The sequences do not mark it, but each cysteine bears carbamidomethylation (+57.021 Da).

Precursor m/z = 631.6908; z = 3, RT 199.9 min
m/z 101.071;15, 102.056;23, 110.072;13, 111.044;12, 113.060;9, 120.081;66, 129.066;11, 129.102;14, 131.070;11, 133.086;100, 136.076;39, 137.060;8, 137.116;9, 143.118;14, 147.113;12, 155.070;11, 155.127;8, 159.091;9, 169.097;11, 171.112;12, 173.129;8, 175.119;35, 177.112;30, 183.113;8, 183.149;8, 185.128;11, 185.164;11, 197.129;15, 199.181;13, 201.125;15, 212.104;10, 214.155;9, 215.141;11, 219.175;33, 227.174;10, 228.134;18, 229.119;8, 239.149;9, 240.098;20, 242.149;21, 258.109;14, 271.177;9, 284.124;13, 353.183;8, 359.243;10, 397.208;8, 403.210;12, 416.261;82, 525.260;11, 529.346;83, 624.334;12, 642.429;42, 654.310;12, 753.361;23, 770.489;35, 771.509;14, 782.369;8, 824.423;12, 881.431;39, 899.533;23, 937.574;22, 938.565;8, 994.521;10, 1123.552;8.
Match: VPADLGAEAGLQ(deam)QLLGALR
Match confidence: 98%
PTMs: deamidation on Q12
Formula: C83H141N23O27
Calculated monoisotopic mass: 1892.0367 Da
Explained intensity: 43%
Cleavages seen: 11 of 18
Protein: Sepiapterin reductase (SPR, P35270)
Location: 66-84
Assigned peaks: {"175.12": "y1", "359.24": "y3", "416.26": "y4", "529.35": "y5", "642.43": "y6", "770.49": "y7", "899.53": "y8", "197.13": "b2", "624.33": "b7", "824.42": "b9", "881.43": "b10", "994.52": "b11", "1123.55": "b12", "271.18": "y2-NH3", "240.10": "internal GAE-H2O", "242.15": "internal LGA", "258.11": "internal GAE", "284.12": "internal PAD", "397.21": "internal PADL", "101.07": "Imm-Q", "102.06": "Imm-E"}

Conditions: Organism of origin: Homo sapiens. The sample: material: breast tumour tissue (FFPE) spiked with super-SILAC mix. The proteins were cleaved with trypsin. The spectra were recorded with HCD fragmentation.